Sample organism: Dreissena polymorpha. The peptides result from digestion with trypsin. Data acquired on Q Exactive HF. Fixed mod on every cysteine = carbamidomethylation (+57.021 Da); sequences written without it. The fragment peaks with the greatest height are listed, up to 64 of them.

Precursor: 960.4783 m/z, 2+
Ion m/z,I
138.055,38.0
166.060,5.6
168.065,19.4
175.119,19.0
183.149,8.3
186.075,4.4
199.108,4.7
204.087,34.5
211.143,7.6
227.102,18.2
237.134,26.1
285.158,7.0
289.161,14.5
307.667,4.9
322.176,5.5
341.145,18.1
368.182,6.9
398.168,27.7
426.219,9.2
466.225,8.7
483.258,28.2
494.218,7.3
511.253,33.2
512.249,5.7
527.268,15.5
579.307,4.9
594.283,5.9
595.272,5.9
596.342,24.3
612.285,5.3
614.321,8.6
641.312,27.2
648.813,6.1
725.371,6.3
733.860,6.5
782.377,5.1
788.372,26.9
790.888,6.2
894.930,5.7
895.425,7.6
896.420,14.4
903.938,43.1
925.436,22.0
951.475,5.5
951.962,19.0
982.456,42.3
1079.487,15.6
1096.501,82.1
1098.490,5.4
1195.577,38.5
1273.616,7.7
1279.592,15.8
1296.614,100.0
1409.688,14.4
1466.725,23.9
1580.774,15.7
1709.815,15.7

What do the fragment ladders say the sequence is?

For the precursor at m/z 960.4783 in charge state 2+, the neutral mass is 1918.942 Da.

y ions: C-terminus first, starting mass water plus a proton (19.018):
y1 175.119: +156.101 = R
y2 289.161: +114.042 = N
y3 426.219: +137.058 = H
y4 527.268: +101.049 = T
y5 641.312: +114.044 = N
y6 788.372: +147.060 = F
y7 925.436: +137.064 = H
y8 982.456: +57.020 = G
y9 1096.501: +114.045 = N
y10 1195.577: +99.076 = V
y11 1296.614: +101.037 = T
y12 1409.688: +113.074 = L/I
y13 1466.725: +57.037 = G
y14 1580.774: +114.049 = N
y15 1709.815: +129.041 = E
Subtract the last y ion from the whole peptide (MH+): 210.13 = a gap that may be L/I + P (this step gives no order)

b series, read from the N-terminus, starting from a proton (1.007):
b2 211.143: +210.136 = a gap that may be L/I + P (this step gives no order)
b ion 511.253: +300.110 = a gap that may be H + Y, or N + W (this step gives no order)
b ion 725.371: +214.118 = a gap that may be L/I + T (this step gives no order)

Reading, N- to C-terminus: [210.136]ENGLTVNGHFNTHNR (unresolved stretches are given as masses). Any L could be I.

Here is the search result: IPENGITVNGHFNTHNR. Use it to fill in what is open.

210.136 Da is IP, whose residues add up to 210.137.
Peptide mass: 1918.940 Da (calculated).

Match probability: 0.99
Fragment annotation:
175.119	y(1)
183.149	a(2)
199.108	int(PE-28)
211.143	b(2)
227.102	int(PE)
289.161	y(2)
322.176	b(3)-18
341.145	int(PEN)
398.168	int(PENG)
426.219	y(3)
483.258	a(5)
494.218	b(5)-17
511.253	b(5)
527.268	y(4)
641.312	y(5)
648.813	y(11)^2
725.371	b(7)
733.860	y(13)^2
782.377	y(14)-17^2
788.372	y(6)
790.888	y(14)^2
894.930	y(16)-18^2
895.425	y(16)-17^2
903.938	y(16)^2
925.436	y(7)
951.475	p-18^2
951.962	p-17^2
982.456	y(8)
1079.487	y(9)-17
1096.501	y(9)
1195.577	y(10)
1279.592	y(11)-17
1296.614	y(11)
1409.688	y(12)
1466.725	y(13)
1580.774	y(14)
1709.815	y(15)